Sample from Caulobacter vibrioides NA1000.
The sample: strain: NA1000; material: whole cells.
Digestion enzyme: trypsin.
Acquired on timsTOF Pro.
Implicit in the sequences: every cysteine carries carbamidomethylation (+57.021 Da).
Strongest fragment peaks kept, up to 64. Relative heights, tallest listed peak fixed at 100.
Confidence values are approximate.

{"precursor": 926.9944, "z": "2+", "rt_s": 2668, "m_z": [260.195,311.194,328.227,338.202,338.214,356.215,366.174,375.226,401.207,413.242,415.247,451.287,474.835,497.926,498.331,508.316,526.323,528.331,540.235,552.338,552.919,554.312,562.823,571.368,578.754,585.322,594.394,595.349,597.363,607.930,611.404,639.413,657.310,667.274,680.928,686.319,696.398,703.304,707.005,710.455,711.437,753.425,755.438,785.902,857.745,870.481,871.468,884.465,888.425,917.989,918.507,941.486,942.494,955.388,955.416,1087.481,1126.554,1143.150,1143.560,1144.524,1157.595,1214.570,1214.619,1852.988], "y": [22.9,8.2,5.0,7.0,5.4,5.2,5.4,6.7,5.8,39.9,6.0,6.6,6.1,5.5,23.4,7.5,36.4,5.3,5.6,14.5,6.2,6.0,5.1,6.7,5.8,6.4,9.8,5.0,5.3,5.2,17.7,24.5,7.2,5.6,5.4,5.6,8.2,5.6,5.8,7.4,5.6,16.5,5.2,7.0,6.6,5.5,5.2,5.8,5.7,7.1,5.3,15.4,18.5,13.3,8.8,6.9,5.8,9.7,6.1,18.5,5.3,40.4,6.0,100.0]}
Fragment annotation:
ion	m/z
y2	260.195
internal LEL	356.215
internal HDL	366.174
y3	375.226
b4	413.242
a5	498.331
b5-H2O	508.316
b5	526.323
b6	639.413
y6	696.398
b7	710.455
y7	753.425
y8	884.465
prec-H2O^2+	917.989
y9	941.486
y11	1143.560
b12	1157.595
y12	1214.570
prec	1852.988
Sequence: IGLELLASDGMGLAHDLK, near certain, 99%
PTMs: none; Precursor mass error: -1.2 ppm; Matched intensity: 54%; Cleavages seen: 10 of 17; Source protein: Orotidine 5'-phosphate decarboxylase (pyrF, B8GXJ5); Observed mass: 1851.974 Da